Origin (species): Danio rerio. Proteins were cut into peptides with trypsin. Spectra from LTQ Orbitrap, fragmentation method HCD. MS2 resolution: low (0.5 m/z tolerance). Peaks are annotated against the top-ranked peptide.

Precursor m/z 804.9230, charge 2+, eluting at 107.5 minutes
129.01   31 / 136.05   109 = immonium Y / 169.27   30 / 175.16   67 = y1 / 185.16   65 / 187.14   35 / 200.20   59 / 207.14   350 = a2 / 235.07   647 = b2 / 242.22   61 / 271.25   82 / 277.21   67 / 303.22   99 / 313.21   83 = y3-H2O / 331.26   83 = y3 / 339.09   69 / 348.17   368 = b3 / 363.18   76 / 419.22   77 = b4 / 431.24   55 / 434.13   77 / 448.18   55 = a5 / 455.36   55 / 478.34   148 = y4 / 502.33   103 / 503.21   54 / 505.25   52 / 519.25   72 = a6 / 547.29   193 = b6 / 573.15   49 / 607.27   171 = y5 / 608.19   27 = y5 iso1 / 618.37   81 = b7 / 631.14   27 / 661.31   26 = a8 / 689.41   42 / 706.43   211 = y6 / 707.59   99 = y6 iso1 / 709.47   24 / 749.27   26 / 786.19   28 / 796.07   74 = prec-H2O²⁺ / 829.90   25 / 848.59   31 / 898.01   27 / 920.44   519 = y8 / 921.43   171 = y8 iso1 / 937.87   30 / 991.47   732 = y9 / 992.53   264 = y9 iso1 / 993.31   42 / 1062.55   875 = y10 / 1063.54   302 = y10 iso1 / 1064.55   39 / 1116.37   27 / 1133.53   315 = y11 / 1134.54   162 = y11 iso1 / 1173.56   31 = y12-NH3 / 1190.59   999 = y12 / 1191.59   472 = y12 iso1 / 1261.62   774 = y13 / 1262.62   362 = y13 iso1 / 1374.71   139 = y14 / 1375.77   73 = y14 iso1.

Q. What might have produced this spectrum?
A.
#1 AYLAGAAADVVEFGVR 99%

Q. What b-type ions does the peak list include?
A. b2, b3, b4, b6 and b7.